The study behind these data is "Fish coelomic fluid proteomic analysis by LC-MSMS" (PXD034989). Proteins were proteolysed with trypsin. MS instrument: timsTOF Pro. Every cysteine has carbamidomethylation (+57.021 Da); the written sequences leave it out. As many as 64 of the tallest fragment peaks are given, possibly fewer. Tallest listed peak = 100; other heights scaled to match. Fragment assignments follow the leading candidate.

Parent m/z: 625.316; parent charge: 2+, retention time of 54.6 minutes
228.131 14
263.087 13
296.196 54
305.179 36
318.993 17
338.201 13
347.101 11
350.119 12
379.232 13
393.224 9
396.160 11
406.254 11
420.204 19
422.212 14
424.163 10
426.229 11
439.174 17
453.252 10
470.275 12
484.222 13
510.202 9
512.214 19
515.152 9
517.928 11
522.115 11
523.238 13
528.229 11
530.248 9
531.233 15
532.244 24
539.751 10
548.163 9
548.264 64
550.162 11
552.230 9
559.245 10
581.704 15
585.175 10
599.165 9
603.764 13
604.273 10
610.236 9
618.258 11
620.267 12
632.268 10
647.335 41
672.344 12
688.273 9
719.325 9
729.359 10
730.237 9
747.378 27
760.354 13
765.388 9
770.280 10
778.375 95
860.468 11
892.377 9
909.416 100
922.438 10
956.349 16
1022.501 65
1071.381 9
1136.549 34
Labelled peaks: 228.131 b2, 263.087 MM internal, 305.179 y3, 420.204 y4, 530.248 y5-H2O, 531.233 y5-NH3, 548.264 y5, 647.335 y6, 760.354 y7-H2O, 778.375 y7, 892.377 y8-NH3, 909.416 y8, 1022.501 y9, 1136.549 y10
Peptide call: LNLMMVQDASK (prob. 99%)
Mods: none
Chemical formula: C52H92N14O17S2
Matched intensity: 45%
Bond coverage: 8 of 10
Order not fixed by the main ion series: A9-K11